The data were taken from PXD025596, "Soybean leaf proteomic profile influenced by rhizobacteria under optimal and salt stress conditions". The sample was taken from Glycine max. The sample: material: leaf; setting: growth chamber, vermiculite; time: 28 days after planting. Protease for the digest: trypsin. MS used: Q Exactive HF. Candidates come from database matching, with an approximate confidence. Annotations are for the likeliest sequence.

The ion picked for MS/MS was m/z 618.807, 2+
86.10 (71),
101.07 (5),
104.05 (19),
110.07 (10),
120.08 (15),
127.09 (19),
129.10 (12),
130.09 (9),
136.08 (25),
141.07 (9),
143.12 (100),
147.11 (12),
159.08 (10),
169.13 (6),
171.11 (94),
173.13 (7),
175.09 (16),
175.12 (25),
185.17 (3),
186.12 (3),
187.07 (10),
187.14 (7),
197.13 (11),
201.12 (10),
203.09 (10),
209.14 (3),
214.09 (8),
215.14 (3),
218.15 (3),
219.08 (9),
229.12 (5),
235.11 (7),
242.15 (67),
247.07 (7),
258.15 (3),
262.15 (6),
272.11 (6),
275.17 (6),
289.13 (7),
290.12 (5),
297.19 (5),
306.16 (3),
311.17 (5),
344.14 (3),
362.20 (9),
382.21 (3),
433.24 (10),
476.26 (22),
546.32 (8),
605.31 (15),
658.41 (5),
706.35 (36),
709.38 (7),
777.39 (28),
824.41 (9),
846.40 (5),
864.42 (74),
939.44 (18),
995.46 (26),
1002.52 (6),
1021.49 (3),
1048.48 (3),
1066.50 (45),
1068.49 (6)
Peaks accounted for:
| m/z | ion |
|---|---|
| 175.12 | y1 |
| 306.16 | y2 |
| 476.26 | y4 |
| 605.31 | y5 |
| 706.35 | y6 |
| 777.39 | y7 |
| 864.42 | y8 |
| 995.46 | y9 |
| 1066.50 | y10 |
| 171.11 | b2 |
| 242.15 | b3 |
| 289.13 | y2-NH3 |
| 143.12 | a2 |
| 141.07 | int. SA-H2O |
| 159.08 | int. SA |
| 175.09 | int. AM-CO |
| 187.07 | int. EG |
| 203.09 | int. AM |
| 219.08 | int. MS |
| 272.11 | int. AMS-H2O |
| 290.12 | int. AMS |
| 86.10 | Imm-L/I |
| 104.05 | Imm-M |
Leading candidate: AVAMSATEGLMR
Assignment confidence: firm
Chemical formula: C50H89N15O17S2
Monoisotopic mass: 1235.6002 Da
Matched intensity: 70%
Protein's organism: Glycine max
Precursor neutral mass: 1235.599 Da
Residues the ladder does not order: A1-V2, G9-L10